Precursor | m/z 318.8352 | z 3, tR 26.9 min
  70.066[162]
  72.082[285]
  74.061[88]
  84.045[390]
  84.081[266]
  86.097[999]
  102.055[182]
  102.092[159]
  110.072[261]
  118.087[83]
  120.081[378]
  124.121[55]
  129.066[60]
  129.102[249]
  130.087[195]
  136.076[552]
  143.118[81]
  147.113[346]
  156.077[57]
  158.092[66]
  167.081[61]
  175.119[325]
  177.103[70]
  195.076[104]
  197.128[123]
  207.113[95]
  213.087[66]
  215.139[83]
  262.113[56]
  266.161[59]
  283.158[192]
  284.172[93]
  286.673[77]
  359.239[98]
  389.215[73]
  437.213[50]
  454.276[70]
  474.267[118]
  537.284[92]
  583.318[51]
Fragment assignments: 147.113 y1 +K; 74.061 y1++; 284.172 y2 +H; 454.276 y4 +GL; 583.318 y5 +E; 129.102 y1-H2O; 130.087 y1-NH3; 266.161 y2-H2O; 283.158 y5-H2O++; 102.055 a1; 437.213 int EGLH; 84.045 imm E-H2O; 84.081 imm K-NH3; 86.097 imm L/I; 110.072 imm H
ID: EEIEGLHK
Assignment confidence: 98%
Other candidates: none
Modified residues: none
Molecular formula: C41H67N11O15
Calculated monoisotopic mass: 953.4818 Da
Intensity explained: 51%
Cleavages seen: 4 of 7
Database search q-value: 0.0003
Order not fixed by the main ion series: E1-I3, G5-L6

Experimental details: Species listed for the study: Caenorhabditis elegans and Homo sapiens. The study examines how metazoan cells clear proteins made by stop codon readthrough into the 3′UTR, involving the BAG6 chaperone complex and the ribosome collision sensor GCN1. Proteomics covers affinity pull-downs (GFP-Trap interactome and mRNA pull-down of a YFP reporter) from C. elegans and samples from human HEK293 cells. The proteins underwent trypsin digestion. Fragmentation: HCD; instrument: Q Exactive HF.